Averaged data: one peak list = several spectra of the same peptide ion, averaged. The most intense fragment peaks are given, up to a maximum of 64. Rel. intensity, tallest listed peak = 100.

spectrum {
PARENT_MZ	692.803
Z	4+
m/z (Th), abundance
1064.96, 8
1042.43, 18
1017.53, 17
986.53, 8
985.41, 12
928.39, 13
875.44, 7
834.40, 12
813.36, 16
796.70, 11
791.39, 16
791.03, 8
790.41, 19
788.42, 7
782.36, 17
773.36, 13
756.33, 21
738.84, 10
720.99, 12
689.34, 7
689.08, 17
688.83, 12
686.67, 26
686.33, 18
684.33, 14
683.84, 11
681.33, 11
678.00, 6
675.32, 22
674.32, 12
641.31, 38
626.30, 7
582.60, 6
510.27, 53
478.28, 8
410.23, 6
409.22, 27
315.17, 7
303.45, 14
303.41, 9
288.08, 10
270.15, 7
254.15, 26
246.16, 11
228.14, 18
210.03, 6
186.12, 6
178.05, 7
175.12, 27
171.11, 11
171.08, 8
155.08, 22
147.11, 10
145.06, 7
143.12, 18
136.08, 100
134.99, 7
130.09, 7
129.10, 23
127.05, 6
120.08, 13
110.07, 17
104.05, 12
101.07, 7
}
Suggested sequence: AVGLHYFSKGN[+0.9840]GEDSYGGN[+0.9840]GDMTYAR
Posterior probability: 99%
PTMs: deamidation on N11 and deamidation on N19 | Backbone bonds with an ion: 18 of 25 | Stretches of unproven order: A1-V2, L4-H5, Y6-F7, K9-E13
Assignments:
mz,ion
175.12,y1 +R
246.16,y2 +A
409.22,y3 +Y
510.27,y4 +T
641.31,y5 +M
756.33,y6 +D
813.36,y7 +G
928.39,y8 +N[+0.9840]
985.41,y9 +G
1042.43,y10 +G
171.11,b2 +AV
228.14,b3 +G
478.28,b5 +LH
788.42,b7 +YF
875.44,b8 +S
681.33,b13(2+)
738.84,b14(2+) +D
782.36,b15(2+) +S
986.53,b9-NH3
773.36,b15-H2O(2+)
143.12,a2
186.12,KG internal
288.08,N[+0.9840]GD internal
104.05,Imm-M
110.07,Imm-H
120.08,Imm-F
136.08,Imm-Y
410.23,y3 iso1

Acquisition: Sampled organism(s): Escherichia coli. Fragmentation by HCD.